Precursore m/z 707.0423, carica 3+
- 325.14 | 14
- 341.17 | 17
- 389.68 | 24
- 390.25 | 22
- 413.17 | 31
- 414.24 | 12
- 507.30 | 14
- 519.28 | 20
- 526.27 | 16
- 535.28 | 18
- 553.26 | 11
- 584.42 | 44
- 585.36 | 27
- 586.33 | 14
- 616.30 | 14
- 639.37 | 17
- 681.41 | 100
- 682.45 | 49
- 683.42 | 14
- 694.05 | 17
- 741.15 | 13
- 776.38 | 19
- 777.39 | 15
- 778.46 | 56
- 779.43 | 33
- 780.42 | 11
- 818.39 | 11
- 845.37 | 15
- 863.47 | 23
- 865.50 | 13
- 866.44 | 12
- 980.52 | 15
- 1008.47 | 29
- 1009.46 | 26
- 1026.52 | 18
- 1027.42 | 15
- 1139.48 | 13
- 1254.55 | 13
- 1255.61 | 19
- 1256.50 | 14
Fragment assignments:
  584.42 y5
  681.41 y6 +P
  341.17 y6++
  778.46 y7 +P
  389.68 y7++
  865.50 y8 +S
  980.52 y9 +D
  741.15 y13++
  413.17 b4
  526.27 b5 +I
  639.37 b6 +I
  776.38 b7 +H
  863.47 b8 +S
  1026.52 b9 +Y
  1139.48 b10 +L
  1254.55 b11 +D
  1008.47 b9-H2O
  414.24 b4 isotope
  682.45 y6 isotope
  779.43 y7 isotope
Best hit: (-17.03)-QTAEIIHSYLDSPPPVQIK
Probability correct: 99%
Modifications: cyclisation to pyroglutamate on the N-terminus | Chemical formula: C97H151N23O30 | Precursor error: +2.5 ppm | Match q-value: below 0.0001 | Protein: Phosphoglycerate mutase (Tery_2181, Q113B2) | Protein's organism: Trichodesmium erythraeum | Observed mass: 2118.105 Da | Stretches of unproven order: Q1-E4, P15-K19

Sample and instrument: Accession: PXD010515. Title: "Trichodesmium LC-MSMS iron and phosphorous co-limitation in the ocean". Organism: Trichodesmium erythraeum IMS101. Recorded for this sample: strain: IMS101. The peptides result from digestion with trypsin. The instrument used was Orbitrap Fusion. MS2 resolution: low (0.5 m/z tolerance).